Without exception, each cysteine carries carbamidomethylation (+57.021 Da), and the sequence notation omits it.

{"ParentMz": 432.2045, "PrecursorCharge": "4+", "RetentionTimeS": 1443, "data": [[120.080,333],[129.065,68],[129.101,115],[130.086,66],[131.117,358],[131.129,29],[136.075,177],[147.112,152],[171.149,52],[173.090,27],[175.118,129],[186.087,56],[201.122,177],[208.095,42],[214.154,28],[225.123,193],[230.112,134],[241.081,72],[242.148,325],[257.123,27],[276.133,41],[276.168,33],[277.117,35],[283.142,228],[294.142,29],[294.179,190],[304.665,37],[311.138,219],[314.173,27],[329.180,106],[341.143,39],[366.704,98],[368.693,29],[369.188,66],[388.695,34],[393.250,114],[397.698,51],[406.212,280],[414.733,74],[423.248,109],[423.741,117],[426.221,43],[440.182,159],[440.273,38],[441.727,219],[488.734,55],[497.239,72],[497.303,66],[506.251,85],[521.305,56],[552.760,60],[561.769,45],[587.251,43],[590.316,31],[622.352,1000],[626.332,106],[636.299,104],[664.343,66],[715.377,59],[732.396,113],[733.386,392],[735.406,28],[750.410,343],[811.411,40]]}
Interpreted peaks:
175.12  y(1)
440.27  y(3)
497.30  y(4)
626.33  y(5)
811.41  y(7)
406.21  y(7)++
441.73  y(8)++
506.25  y(9)++
311.14  b(2)
440.18  b(3)
587.25  b(4)
423.25  y(3)-NH3
304.67  y(5)-H2O++
368.69  y(6)-H2O++
369.19  y(6)-NH3++
397.70  y(7)-NH3++
497.24  y(9)-H2O++
561.77  y(10)-NH3++
283.14  a(2)
257.12  internal-AGQ
120.08  F immonium
136.08  Y immonium
Suggested sequence: YFEFQEAGQEGHKR
Match probability: 0.99
Modifications: none
Calculated mass: 1724.7907 Da
Precursor mass error: -1.0 ppm
Bond coverage: 10 of 13
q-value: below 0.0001
Species: Caenorhabditis elegans
Stretches of unproven order: Y1-F2, G8-Q9, H12-K13

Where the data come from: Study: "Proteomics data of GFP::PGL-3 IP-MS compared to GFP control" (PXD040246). The material is from Caenorhabditis elegans. Conditions of this sample: material: embryos; treatment: heat stress (26 °C); extract: GFP-Trap immunoprecipitation. The protease used was trypsin. Note that the data were acquired on Orbitrap Exploris 480 with HCD fragmentation.